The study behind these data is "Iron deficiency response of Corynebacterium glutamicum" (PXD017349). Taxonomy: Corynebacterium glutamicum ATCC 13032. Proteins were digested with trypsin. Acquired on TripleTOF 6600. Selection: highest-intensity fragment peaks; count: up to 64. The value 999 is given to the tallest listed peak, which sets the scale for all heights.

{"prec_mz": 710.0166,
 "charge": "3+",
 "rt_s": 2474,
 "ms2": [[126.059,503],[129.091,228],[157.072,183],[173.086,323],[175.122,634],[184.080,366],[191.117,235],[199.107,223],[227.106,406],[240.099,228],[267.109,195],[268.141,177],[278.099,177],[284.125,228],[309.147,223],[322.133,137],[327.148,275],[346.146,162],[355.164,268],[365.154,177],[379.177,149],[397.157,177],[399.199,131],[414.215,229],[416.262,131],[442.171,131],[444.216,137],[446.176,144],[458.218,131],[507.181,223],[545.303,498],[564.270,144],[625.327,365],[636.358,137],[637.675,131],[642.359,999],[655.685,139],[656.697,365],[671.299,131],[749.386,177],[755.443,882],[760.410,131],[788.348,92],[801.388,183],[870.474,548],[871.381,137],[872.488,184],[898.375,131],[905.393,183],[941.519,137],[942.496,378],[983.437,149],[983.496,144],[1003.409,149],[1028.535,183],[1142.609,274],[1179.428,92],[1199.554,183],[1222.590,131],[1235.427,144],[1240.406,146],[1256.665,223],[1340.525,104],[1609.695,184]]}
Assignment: (+42.01)-TNSNPTSKNNSADLPEQLR
Estimated probability: 90%
Could also be: none close
Chemical formula: C86H142N28O35; Precursor error: +4.1 ppm; Share of listed intensity explained: 32%; Protein match: Lysine--tRNA ligase (lysS, Q8NM92); Protein positions: 2-20; Protein's organism: Corynebacterium glutamicum; Observed mass: 2127.028 Da; Order not shown by the fragments: T1-N10, Q17-L18
Marked peaks:
y1 175.122
y3 416.262
y4 545.303
y5 642.359
y6 755.443
y7 870.474
y8 941.519
y9 1028.535
y5-NH3 625.327
b2-H2O 240.099
internal-PEQ 355.164